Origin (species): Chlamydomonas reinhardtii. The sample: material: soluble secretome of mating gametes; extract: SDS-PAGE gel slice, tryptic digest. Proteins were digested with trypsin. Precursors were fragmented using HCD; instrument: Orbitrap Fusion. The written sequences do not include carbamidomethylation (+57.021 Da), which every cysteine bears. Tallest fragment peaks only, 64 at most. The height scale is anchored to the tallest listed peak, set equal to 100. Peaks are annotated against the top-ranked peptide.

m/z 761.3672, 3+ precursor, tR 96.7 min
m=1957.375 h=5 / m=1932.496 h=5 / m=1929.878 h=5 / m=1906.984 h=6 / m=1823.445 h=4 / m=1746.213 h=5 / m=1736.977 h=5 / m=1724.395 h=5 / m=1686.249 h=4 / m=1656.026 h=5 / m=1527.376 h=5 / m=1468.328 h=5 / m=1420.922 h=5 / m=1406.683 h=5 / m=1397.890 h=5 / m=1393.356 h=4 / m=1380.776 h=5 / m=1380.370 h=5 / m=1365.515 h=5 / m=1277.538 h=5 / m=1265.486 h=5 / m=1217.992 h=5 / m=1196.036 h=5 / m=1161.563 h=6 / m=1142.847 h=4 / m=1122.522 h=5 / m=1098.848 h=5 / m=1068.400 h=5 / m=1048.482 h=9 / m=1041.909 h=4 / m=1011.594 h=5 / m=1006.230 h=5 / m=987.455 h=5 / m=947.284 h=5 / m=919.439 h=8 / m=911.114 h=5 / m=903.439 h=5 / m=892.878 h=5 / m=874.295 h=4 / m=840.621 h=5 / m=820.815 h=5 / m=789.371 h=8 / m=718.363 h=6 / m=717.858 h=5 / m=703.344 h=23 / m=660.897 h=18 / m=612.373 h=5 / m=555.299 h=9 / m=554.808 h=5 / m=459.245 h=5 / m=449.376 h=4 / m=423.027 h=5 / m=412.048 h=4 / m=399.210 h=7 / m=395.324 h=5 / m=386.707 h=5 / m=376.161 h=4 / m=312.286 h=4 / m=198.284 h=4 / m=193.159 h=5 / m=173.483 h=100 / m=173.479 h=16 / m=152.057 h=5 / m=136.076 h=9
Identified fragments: {"imm Y": 136.076, "y3": 399.210, "y5": 555.299, "y12 2+": 703.344, "y6": 718.363, "y14 2+": 789.371, "y8": 919.439, "y9": 1048.482, "y10": 1161.563}
ID: YSINNLGDPFIESNYGVHSR
Probability: 90%
Alternative assignments: -
PTMs: none
Chemical formula: C101H148N28O33
Precursor error: +1.5 ppm
Share of listed intensity explained: 18%
Bond coverage: 8 of 19
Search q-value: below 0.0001
Observed mass: 2281.080 Da
Order not fixed by the main ion series: Y1-L6, G7-D8, P9-F10, S13-N14, G16-V17, H18-R20